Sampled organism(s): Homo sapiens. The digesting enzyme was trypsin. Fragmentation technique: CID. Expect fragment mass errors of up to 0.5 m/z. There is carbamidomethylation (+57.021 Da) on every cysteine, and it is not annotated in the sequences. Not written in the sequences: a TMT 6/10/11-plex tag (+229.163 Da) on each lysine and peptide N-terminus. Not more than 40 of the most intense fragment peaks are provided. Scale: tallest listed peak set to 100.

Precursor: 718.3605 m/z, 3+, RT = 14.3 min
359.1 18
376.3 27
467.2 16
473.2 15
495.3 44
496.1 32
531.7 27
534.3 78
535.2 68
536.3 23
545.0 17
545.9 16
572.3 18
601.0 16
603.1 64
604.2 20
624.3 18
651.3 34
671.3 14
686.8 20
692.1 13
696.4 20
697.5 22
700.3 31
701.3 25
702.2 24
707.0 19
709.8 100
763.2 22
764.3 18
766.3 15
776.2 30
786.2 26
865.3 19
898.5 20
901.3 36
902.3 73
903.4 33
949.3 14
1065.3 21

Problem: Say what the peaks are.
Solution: [(359.1, "y3"), (763.2, "y6"), (949.3, "y8"), (495.3, "b2"), (776.2, "b12^2+"), (686.8, "b11-18^2+"), (467.2, "a2 or b6^2+"), (603.1, "y5 or b9^2+")]

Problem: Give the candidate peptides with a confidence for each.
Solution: QHPLLDGVDGECPFPSR 99%

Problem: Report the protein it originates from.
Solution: DISP complex protein LRCH3 (LRCH3, Q96II8), residues 520 to 536.

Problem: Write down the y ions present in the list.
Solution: y3, y6 and y8.